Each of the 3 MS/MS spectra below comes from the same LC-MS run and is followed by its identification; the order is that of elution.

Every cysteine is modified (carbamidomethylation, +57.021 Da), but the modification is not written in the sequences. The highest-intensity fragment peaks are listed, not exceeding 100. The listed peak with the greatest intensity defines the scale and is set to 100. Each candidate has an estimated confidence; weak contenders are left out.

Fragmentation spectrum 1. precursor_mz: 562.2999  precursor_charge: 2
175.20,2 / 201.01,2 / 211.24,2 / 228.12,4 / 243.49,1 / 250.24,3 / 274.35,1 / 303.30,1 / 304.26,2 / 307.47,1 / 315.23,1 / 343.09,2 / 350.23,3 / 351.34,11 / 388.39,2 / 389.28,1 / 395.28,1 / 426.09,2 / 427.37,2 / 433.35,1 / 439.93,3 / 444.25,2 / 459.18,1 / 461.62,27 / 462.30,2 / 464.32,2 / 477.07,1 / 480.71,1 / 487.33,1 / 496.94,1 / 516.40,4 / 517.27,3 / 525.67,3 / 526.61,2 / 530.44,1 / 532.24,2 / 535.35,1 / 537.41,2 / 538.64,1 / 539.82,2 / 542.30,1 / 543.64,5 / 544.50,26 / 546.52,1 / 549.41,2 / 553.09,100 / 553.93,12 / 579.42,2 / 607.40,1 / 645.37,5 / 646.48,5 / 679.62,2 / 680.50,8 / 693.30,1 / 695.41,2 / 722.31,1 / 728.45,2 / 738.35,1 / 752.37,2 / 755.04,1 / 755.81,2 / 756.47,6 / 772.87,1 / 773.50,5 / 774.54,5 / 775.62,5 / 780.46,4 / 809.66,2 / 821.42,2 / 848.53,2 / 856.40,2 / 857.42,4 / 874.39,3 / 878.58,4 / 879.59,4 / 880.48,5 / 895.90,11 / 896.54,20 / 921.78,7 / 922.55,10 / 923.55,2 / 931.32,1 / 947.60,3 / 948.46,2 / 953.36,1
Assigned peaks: y2 250.24; y3 351.34; y6 680.50; y8 896.54; b2 228.12; b7 773.50; b8 874.39; y8-H2O 878.58; y8-NH3 879.59; b4-NH3 427.37; b7-NH3 756.47; b8-H2O 856.40; b8-NH3 857.42; parent-H2O++ 553.09
Possible identities:
1. LNSETDITPK[+6.0201] (99%)
Molecular formula: C41[13C]6H80N12O19 | Calculated mass: 1122.5864 Da | Mass error: -1.0 ppm | Bonds covered: 4 of 9

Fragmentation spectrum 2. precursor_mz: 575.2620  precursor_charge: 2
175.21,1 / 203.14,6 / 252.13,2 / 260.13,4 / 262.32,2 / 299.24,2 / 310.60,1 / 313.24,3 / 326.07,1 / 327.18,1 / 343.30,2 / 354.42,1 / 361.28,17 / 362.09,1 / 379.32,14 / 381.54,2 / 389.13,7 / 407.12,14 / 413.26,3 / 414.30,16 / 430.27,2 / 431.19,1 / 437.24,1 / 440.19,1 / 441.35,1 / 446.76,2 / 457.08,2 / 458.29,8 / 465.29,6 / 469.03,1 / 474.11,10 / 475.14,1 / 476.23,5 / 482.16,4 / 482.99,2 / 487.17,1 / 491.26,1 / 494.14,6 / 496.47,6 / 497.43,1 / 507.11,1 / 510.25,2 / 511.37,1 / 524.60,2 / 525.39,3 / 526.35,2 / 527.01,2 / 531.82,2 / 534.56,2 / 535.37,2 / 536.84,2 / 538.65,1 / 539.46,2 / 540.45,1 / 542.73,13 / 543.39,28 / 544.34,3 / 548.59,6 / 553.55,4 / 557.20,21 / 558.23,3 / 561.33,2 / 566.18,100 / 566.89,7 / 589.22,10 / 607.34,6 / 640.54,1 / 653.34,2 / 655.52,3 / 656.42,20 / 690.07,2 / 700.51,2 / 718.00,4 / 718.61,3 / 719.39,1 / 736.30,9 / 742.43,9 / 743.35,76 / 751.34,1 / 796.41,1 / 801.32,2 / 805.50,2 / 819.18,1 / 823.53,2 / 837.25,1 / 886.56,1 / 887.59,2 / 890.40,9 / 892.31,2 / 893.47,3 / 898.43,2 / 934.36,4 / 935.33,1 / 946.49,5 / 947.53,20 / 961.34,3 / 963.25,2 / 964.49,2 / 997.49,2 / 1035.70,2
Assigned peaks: y2 313.24; y3 414.30; y4 543.39; y5 656.42; y6 743.35; y7 890.40; y8 947.53; y8++ 474.11; y9++ 531.82; b2 203.14; b3 260.13; b4 407.12; b5 494.14; b6 607.34; b7 736.30; b9 997.49; y4-H2O 525.39; b4-H2O 389.13; b5-H2O 476.23; b6-H2O 589.22; a4 379.32; parent-H2O++ 566.18; y4 13C 544.34
Possible identities:
1. SDGFSIETCK[+6.0201] (99%)
Molecular formula: C41[13C]6H74N12O19S | Calculated mass: 1148.5115 Da | Mass error: -1.8 ppm | Bonds covered: 9 of 9

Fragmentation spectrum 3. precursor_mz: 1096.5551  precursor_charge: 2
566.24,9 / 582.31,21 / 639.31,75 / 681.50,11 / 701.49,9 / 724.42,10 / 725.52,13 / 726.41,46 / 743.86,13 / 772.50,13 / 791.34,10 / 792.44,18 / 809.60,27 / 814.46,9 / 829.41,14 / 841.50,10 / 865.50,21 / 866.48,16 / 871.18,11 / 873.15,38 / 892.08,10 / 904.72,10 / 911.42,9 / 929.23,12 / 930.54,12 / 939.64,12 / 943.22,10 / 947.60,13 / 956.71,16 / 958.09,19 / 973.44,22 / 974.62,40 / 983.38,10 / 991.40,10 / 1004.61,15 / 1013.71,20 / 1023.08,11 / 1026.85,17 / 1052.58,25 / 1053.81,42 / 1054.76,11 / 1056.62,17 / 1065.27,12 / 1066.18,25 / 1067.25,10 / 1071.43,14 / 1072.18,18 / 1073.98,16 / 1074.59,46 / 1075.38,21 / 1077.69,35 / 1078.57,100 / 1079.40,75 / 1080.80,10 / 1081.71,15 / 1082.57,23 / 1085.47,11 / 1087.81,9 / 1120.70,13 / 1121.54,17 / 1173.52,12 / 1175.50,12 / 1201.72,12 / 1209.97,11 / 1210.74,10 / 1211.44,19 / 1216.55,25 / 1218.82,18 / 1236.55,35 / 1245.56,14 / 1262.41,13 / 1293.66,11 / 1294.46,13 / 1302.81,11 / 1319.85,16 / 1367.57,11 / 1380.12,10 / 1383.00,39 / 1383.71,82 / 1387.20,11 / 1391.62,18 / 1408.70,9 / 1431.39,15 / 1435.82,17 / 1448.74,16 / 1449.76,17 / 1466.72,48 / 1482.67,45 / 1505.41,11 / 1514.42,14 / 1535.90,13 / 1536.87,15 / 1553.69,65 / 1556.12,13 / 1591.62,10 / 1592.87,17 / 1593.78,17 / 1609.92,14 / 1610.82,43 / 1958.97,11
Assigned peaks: y5 639.31; y6 726.41; y7 873.15; y8 974.62; y9 1121.54; y10 1236.55; y11 1383.71; y12 1482.67; y13 1610.82; b5 582.31; b7 809.60; b8 956.71; b9 1071.43; b10 1218.82; b11 1319.85; b12 1466.72; b13 1553.69; b7-H2O 791.34; b7-NH3 792.44; b8-NH3 939.64; b12-H2O 1448.74; b12-NH3 1449.76; b13-NH3 1536.87; parent-H2O++ 1087.81
Possible identities:
1. ILQNIQVFDFTFSPEEMK[+6.0201] (99%)
Molecular formula: C95[13C]6H152N22O30S | Calculated mass: 2191.0967 Da | Mass error: -0.5 ppm | Bonds covered: 9 of 17

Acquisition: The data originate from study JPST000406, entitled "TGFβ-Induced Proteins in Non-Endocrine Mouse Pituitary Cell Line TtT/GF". In terms of species, the sample is from Mus musculus. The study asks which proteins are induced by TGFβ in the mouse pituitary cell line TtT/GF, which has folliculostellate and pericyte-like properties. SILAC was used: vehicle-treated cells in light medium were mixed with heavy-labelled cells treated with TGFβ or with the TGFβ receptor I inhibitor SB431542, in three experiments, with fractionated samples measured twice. Sample conditions: strain: TtT/GF; material: cultured cells; silac mix: vehicle (light) and SB431542 TGFβ receptor I inhibitor (heavy); fraction: fraction 2. Proteins were digested with trypsin. Instrument: LTQ Orbitrap. The fragment scans are low resolution (about ±0.5 m/z).